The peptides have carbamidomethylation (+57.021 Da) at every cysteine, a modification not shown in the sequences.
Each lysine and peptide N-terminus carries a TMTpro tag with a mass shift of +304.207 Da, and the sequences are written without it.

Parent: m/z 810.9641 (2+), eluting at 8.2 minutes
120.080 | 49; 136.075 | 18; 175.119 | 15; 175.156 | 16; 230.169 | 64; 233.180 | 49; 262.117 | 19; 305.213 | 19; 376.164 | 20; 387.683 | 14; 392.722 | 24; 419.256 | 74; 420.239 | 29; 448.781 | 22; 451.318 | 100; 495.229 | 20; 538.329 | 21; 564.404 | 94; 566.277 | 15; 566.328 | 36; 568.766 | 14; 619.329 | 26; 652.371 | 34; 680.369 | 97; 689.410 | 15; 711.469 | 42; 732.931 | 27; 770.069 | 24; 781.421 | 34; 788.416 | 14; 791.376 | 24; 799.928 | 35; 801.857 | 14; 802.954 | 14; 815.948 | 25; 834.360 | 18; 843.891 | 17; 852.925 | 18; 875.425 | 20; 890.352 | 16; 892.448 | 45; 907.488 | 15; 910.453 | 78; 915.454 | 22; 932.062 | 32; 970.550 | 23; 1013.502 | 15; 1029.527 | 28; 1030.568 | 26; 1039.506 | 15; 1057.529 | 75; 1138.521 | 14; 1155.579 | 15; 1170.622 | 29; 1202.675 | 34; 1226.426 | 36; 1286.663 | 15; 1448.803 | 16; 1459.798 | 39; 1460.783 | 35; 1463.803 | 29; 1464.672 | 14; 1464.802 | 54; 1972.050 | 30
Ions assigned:
451.318 y1
564.404 y2
711.469 y3
1202.675 y7
419.256 b1
566.328 b2
680.369 b3
910.453 b5
1057.529 b6
1170.622 b7
892.448 b5-H2O
1039.506 b6-H2O
538.329 a2
652.371 a3
1029.527 a6
262.117 int(FN)
120.080 imm. F
305.213 intact tag
Candidate: NFNETFLK, 0.98
Modified residues: only the fixed ones
Theoretical neutral mass: 1619.9168 Da
Mass error: -2.0 ppm
Share of listed intensity explained: 45%
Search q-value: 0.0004
Species: Homo sapiens
Observed mass: 1619.914 Da
Order not fixed by the main ion series: E4-T5

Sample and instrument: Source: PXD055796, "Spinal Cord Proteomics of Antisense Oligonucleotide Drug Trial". In terms of species, the sample is from Homo sapiens. Experimental condition: run type: fraction series; material: spinal cord tissue; extract: high-pH reversed-phase peptide fraction; fraction: 05. Proteins were digested with trypsin. The instrument was Orbitrap Astral, and the fragmentation method was HCD.